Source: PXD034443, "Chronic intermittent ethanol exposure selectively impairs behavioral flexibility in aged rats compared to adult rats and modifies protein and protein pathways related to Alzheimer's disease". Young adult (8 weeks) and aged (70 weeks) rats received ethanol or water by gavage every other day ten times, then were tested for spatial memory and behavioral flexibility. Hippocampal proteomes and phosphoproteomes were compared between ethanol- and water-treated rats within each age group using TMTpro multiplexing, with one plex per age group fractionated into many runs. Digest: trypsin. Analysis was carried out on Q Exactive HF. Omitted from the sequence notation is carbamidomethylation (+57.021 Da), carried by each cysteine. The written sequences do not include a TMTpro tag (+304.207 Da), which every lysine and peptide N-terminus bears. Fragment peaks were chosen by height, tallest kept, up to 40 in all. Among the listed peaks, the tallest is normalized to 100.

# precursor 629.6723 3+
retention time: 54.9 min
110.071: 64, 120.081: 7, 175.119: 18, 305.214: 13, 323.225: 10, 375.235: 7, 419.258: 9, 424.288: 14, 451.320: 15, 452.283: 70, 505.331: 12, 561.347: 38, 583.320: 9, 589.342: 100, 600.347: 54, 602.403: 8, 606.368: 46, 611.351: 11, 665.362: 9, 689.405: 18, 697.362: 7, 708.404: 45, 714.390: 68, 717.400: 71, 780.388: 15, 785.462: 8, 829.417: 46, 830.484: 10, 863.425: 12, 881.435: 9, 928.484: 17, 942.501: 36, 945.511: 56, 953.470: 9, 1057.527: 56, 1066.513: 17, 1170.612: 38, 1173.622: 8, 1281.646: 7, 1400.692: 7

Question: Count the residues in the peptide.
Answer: It contains 13 residues.

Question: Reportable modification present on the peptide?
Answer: No modification to report.

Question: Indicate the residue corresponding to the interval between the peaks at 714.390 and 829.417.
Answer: Delta = 115.027; match: aspartate (D) (residue mass 115.027).

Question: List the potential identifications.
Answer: FHQLDIDNPQSIR - 99%

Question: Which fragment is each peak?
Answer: 110.071 = imm H, 120.081 = imm F, 175.119 = y1, 305.214 = tag ion, 375.235 = y3, 424.288 = a1, 452.283 = b1, 561.347 = a2, 583.320 = y5-NH3, 589.342 = b2, 600.347 = y5, 689.405 = a3, 697.362 = y6-NH3, 714.390 = y6, 717.400 = b3, 829.417 = y7, 830.484 = b4, 928.484 = b5-NH3, 942.501 = y8, 945.511 = b5, 1057.527 = y9, 1170.612 = y10, 1173.622 = b7, 1281.646 = y11-NH3

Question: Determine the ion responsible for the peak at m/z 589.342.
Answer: Peak at m/z 589.342, assigned b2: the first 2 residues (FH), charge 1+.

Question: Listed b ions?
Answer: b1, b2, b3, b4, b5 and b7.

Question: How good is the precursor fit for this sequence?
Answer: From the calculated m/z, 629.6730, an error of -1.1 ppm follows.